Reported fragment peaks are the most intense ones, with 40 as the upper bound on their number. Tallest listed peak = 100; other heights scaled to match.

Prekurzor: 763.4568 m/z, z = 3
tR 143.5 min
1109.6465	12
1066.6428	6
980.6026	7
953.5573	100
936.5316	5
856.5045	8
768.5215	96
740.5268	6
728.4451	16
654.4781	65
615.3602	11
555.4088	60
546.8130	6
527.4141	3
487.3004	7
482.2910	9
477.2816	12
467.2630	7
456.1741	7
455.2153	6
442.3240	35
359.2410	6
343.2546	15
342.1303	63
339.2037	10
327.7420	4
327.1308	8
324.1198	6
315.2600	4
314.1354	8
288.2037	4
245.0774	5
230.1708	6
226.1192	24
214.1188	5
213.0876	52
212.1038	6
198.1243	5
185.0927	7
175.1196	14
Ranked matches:
1. [TMT6plex]-LVLVNPDELLPQLQQALR (prob. 99%)
Modified residues: a TMT 6/10/11-plex tag on the N-terminus
Formula: C101[13C]4H179N26[15N]O29
Mass error: +0.8 ppm
Matched intensity: 96%
Bond coverage: 16 of 17
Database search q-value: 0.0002
Protein: Cullin-associated NEDD8-dissociated protein 1 (Cand1, Q9VKY2)
Species: Drosophila melanogaster
Observed mass: 2287.349 Da
Ions assigned:
  175.1196 y1
  185.0927 int PD-CO
  198.1243 int PQ-CO
  212.1038 int NP
  213.0876 int PD
  214.1188 int VN
  226.1192 int PQ
  230.1708 intact tag
  245.0774 int DE
  288.2037 y2
  315.2600 a1
  324.1198 int PDE-H2O
  327.1308 int NPD
  339.2037 int LPQ
  342.1303 int PDE
  343.2546 b1
  359.2410 y3
  442.3240 b2
  455.2153 int PDEL
  456.1741 int NPDE
  467.2630 int PQLQ
  477.2816 y8++
  487.3004 y4
  527.4141 a3
  555.4088 b3
  615.3602 y5
  654.4781 b4
  728.4451 y6
  740.5268 a5
  768.5215 b5
  856.5045 y7
  936.5316 y8-NH3
  953.5573 y8
  980.6026 b7
  1066.6428 y9
  1109.6465 b8

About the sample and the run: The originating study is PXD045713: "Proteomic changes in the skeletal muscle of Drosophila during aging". The sample was obtained from Drosophila melanogaster. Sample conditions: run type: fraction series; strain: w1118; material: thorax (skeletal muscle), male; mixed conditions: age 1 week and 8 weeks; fraction: 13. Cleaved with trypsin. MS instrument: Orbitrap Fusion | fragmentation: HCD.